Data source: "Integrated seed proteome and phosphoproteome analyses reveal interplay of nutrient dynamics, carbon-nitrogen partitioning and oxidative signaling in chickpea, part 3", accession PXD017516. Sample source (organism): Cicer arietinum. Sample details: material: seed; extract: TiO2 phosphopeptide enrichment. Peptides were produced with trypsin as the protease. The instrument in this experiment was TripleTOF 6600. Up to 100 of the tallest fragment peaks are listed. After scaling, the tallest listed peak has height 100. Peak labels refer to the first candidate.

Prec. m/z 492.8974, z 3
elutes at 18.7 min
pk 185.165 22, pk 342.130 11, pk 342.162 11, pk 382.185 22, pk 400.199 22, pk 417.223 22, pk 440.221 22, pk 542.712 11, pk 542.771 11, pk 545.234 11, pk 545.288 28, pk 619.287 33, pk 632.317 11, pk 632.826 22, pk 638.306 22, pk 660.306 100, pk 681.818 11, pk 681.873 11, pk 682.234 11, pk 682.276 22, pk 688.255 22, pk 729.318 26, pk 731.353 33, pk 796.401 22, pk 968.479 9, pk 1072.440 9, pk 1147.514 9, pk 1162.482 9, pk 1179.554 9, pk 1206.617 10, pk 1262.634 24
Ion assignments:
417.223	y3
545.288	y4
660.306	y5
731.353	y6
400.199	y3-17
729.318	b6-17
Matches:
  LFDNQQADQQNR (confidence 0.90)
Mods: none
Chemical formula: C60H93N21O23
Calculated mass: 1475.6753 Da
Precursor mass error: -3.3 ppm
Matched intensity: 37%
Bonds covered: 4 of 11
Neutral mass: 1475.670 Da
Residues the ladder does not order: L1-Q6, Q10-R12